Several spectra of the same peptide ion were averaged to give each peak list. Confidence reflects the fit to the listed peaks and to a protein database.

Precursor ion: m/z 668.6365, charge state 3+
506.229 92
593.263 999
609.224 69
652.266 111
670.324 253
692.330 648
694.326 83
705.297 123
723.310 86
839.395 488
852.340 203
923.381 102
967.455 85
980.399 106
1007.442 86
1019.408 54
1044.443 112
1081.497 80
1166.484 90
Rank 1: SGVTC(cam)FAEAGGQFVSEMAR
Reliability: high
Also possible: none
Modifications: carbamidomethylation on C5 | Elemental formula: C84H130N24O29S2 | Theoretical neutral mass: 2002.8877 Da | Explained intensity: 84% | Bond coverage: 10 of 18 | Order not fixed by the main ion series: S1-F6, E16-R19
Fragment ions: 593.263 y5, 692.330 y6, 839.395 y7, 852.340 b8, 705.297 b7-H2O, 652.266 b6, 980.399 b10, 923.381 b9, 506.229 y4, 723.310 b7, 1007.442 y9-NH3, 967.455 y8, 1081.497 y10, 1019.408 b11-H2O

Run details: Species of origin: Zea mays. Fragmentation: CID.